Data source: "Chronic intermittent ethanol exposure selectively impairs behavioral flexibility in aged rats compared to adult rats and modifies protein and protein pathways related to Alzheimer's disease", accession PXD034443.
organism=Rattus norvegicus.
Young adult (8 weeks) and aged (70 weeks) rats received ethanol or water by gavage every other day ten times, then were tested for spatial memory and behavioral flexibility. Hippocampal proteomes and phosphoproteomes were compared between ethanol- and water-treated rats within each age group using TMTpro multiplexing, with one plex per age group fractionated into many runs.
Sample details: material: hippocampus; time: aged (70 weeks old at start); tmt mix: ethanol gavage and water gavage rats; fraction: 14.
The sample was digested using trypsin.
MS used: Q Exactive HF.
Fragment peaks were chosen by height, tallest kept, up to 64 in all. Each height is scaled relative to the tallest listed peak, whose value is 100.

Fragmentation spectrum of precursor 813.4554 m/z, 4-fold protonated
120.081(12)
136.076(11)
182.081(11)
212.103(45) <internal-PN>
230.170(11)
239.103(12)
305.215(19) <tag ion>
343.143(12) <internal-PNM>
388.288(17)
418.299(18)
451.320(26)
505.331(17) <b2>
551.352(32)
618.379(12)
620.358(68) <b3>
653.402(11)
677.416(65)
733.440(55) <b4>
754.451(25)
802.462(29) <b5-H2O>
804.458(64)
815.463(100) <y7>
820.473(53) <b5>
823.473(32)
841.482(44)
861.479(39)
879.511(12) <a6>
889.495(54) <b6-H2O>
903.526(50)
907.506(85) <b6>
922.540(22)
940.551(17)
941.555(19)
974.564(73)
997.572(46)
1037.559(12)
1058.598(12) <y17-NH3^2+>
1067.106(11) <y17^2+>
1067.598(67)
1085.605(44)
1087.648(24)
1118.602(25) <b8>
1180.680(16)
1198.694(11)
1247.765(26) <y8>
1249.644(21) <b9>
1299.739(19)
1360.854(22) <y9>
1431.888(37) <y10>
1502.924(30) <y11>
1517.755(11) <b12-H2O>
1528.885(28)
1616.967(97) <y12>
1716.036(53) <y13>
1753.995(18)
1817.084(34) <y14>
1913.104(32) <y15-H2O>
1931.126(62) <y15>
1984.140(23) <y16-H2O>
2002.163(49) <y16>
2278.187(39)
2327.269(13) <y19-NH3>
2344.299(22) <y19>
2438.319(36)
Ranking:
- (tmtpro)-SLDLSSPNMANTVNAALK(tmtpro)PLETLSR: 0.95
Elemental formula: C128[13C]14H242N34[15N]4O45S
Precursor mass error: +1.1 ppm
Backbone bonds with an ion: 16 of 24
Precursor neutral mass: 3249.792 Da